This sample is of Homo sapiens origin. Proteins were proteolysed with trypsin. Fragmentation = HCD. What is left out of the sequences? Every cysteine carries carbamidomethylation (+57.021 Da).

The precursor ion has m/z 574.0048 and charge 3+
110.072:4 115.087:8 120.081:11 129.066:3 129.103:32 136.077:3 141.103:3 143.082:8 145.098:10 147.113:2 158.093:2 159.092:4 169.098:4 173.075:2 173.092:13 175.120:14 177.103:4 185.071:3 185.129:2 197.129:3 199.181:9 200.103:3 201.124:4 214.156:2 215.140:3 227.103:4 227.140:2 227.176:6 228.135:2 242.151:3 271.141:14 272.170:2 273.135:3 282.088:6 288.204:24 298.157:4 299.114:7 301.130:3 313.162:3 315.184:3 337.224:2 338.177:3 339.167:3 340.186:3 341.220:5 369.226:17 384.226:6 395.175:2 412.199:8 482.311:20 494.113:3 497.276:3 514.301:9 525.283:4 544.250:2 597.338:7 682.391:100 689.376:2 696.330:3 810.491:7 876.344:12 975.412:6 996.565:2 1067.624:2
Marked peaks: 682.39 [y6], 288.20 [y2], 271.14 [b3], 175.12 [y1], 514.30 [y4], 199.18 [internal-II-CO], 143.08 [b2], 115.09 [a2], 810.49 [y7], 384.23 [b4], 227.18 [internal-II], 341.22 [internal-ILN], 159.09 [immonium W], 227.10 [internal-PE], 169.10 [internal-PA], 497.28 [y4-NH3], 301.13 [internal-NW], 273.14 [internal-NW-CO], 242.15 [internal-QI], 141.10 [internal-PA-CO], 200.10 [internal-AQ], 340.19 [internal-PEI], 315.18 [internal-WK], 214.16 [internal-QI-CO], 158.09 [y1-NH3], 228.14 [internal-LN], 996.57 [y8]
Peptide candidates:
* AAQIILNWKPAPEIR, probability 99%
Formula: C80H130N22O20
Calculated mass: 1718.9832 Da
Precursor mass error: +5.5 ppm
Explained intensity: 54%
Backbone bonds with an ion: 9 of 14
Protein match: Interleukin-1 receptor-associated kinase-like 2 (IRAK2, O43187)
Position in protein: 86-100
Species: Homo sapiens
Residues whose order the peaks leave open: I5-N7, P10-A11, P12-E13